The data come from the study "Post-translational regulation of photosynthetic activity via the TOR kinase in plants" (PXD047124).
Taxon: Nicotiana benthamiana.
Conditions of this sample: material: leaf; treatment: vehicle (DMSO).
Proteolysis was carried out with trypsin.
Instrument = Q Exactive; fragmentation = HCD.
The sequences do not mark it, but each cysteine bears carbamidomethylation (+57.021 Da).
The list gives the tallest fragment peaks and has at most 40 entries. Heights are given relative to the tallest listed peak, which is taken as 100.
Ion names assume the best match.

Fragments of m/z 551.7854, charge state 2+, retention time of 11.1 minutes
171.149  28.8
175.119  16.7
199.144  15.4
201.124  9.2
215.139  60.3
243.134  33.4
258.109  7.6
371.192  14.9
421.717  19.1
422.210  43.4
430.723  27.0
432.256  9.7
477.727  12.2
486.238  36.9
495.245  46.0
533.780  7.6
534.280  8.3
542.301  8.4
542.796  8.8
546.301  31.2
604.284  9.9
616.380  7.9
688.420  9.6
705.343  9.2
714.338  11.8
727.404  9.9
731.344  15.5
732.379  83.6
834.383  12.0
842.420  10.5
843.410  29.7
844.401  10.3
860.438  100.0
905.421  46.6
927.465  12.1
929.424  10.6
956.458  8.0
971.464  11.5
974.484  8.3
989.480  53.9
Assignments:
432.256 → y3 +REK
546.301 → y4 +N
732.379 → y5 +W
860.438 → y6 +Q
430.723 → y6++
989.480 → y7 +E
495.245 → y7++
243.134 → b2 +IE
371.192 → b3 +Q
956.458 → b7
842.420 → y6-H2O
843.410 → y6-NH3
421.717 → y6-H2O++
422.210 → y6-NH3++
971.464 → y7-H2O
486.238 → y7-H2O++
215.139 → a2
258.109 → internal EQ
ID: IEQWNREK
Conf.: confident
Elemental formula: C48H75N15O15; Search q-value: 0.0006; Precursor neutral mass: 1101.556 Da; Residues whose order the peaks leave open: R6-E7